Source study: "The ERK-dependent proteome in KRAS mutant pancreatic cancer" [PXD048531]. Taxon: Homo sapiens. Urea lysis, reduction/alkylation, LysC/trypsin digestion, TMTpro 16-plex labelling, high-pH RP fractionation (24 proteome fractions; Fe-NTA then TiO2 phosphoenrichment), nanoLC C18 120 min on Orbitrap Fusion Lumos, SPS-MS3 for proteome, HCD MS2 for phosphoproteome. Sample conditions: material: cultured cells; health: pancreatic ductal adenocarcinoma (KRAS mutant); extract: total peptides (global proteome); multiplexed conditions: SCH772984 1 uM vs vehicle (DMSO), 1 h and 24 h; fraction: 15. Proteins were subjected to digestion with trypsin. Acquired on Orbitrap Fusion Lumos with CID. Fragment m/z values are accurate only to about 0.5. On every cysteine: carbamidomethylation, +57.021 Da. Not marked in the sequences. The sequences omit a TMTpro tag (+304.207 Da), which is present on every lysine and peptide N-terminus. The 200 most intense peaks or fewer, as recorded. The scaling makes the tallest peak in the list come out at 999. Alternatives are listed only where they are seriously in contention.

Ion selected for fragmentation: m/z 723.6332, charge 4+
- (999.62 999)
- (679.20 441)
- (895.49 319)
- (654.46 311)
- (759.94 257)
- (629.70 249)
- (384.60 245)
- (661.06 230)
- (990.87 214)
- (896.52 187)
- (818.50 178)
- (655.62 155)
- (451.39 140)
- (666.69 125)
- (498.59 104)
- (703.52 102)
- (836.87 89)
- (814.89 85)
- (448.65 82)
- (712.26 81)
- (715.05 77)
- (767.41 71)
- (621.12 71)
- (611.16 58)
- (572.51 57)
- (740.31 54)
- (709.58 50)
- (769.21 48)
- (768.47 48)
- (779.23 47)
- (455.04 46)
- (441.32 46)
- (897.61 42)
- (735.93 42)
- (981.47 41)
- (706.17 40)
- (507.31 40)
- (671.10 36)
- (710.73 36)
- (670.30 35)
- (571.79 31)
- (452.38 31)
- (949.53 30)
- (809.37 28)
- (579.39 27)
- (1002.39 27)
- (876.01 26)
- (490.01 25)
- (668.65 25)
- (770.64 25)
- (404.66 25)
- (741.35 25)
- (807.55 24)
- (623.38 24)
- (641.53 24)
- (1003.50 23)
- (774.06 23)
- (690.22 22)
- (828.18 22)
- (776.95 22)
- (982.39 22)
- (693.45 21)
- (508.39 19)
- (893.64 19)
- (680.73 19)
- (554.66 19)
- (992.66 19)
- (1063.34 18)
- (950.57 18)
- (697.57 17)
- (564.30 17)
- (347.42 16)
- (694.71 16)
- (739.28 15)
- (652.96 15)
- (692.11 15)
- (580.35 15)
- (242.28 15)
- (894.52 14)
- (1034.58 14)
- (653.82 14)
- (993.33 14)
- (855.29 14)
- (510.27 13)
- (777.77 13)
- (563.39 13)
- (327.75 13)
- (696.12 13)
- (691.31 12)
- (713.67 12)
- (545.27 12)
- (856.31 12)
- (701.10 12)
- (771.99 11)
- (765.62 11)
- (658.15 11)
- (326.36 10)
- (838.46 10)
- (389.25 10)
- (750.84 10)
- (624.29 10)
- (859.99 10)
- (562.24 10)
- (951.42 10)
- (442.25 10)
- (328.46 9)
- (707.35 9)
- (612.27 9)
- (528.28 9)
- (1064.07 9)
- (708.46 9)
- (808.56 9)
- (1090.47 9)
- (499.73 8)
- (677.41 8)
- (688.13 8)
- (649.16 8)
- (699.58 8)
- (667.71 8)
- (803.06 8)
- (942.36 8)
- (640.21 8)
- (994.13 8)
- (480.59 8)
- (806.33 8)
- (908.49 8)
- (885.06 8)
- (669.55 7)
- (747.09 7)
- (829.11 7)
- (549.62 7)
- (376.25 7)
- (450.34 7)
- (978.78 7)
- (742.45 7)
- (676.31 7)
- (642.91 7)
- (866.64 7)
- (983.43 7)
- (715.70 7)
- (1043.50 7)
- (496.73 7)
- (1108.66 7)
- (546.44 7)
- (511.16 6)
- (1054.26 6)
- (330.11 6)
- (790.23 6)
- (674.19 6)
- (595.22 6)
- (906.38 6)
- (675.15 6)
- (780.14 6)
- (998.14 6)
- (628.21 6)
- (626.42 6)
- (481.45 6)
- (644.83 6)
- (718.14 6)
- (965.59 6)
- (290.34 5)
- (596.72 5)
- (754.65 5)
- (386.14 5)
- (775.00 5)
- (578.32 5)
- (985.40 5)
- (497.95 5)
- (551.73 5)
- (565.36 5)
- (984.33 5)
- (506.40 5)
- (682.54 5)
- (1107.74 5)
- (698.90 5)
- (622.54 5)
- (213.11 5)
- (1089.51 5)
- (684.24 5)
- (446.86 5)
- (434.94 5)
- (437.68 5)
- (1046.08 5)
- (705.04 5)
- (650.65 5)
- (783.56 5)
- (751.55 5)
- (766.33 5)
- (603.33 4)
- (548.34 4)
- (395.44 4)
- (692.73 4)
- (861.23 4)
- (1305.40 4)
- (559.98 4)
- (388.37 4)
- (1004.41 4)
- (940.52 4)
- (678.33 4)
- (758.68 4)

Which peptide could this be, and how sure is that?
AMFLQPDLDSLVDFSTNNQK
How sure: 0.99

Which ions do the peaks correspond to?
679.20 → y9^2+
895.49 → b5
654.46 → b3
629.70 → y8^2+
896.52 → b5 isotope
655.62 → b3 isotope
451.39 → y1
498.59 → y6^2+
836.87 → y12^2+
712.26 → b10^2+
767.41 → b4
779.23 → y11^2+
507.31 → b2
571.79 → y7^2+
452.38 → y1 isotope
579.39 → y2
807.55 → y4
693.45 → y3
808.56 → y4 isotope

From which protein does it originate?
Myb-binding protein 1A (MYBBP1A, Q9BQG0), residues 412 to 431.

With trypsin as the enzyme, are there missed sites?
There are none.